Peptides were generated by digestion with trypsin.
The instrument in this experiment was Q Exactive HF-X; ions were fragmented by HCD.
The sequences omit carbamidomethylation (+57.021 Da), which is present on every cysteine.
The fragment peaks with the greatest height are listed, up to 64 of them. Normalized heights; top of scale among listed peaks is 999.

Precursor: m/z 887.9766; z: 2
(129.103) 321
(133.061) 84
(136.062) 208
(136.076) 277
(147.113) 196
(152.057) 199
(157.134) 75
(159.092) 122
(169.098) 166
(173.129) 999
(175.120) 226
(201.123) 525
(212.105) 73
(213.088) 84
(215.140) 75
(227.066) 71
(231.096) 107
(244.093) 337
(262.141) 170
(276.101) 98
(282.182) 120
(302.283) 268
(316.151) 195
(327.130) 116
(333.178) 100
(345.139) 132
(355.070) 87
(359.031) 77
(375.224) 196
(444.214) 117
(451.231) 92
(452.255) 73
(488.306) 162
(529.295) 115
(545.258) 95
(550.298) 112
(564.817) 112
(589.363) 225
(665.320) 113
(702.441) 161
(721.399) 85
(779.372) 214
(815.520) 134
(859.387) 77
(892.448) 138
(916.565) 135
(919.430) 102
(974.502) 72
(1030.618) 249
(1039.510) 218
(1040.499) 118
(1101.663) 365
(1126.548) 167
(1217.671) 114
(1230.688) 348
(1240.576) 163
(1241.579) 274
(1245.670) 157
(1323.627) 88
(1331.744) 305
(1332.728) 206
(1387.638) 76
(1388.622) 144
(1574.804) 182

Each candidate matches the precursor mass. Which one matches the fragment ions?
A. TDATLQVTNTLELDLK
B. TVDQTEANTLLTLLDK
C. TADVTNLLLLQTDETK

Selected: B, TVDQTEANTLLTLLDK.

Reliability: 99%
Explained peaks:
* 173.129 = a2
* 201.123 = b2
* 1101.663 = y10
* 1230.688 = y11
* 244.093 = internal-DQ
* 129.103 = y1-H2O
* 1331.744 = y12
* 1030.618 = y9
* 589.363 = y5
* 375.224 = y3
* 147.113 = y1
* 316.151 = b3
* 1574.804 = y14
* 262.141 = y2
* 488.306 = y4
* 702.441 = y6
* 916.565 = y8
* 815.520 = y7
* 345.139 = internal-DQT
* 444.214 = b4
* 327.130 = internal-DQT-H2O
* 231.096 = internal-TE
* 545.258 = b5
* 721.399 = y13-H2O^2
* 213.088 = internal-TE-H2O
* 859.387 = b8
* 215.140 = internal-TL